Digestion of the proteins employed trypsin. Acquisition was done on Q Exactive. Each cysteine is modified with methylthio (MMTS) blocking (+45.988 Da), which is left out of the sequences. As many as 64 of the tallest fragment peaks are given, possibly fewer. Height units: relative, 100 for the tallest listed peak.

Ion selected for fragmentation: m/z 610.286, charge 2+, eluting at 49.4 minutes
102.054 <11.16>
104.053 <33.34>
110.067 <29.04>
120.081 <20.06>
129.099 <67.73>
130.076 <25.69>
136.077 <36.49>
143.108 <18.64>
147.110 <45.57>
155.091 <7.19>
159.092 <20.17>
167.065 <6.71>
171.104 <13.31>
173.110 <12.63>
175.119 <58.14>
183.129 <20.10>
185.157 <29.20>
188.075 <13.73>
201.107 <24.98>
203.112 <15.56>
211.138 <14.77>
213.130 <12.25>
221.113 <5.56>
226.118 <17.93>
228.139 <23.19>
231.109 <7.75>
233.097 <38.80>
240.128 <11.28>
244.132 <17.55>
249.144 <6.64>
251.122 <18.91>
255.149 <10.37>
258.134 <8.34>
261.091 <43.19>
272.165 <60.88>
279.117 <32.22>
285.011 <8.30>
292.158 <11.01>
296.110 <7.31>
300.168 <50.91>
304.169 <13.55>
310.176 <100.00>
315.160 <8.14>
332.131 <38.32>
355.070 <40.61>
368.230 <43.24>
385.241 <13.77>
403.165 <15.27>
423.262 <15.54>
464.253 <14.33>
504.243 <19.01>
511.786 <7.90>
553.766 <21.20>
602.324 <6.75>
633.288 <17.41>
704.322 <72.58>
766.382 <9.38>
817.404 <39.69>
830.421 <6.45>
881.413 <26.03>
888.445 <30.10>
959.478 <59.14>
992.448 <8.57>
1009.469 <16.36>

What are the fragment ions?
y1 (175.119) | y4 (504.243) | y5 (633.288) | y6 (704.322) | y7 (817.404) | y8 (888.445) | y9 (959.478) | b2 (261.091) | b3 (332.131) | b4 (403.165) | a2 (233.097) | immonium E (102.054) | immonium M (104.053)

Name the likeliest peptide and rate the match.
MEAAIAEAEER, 0.99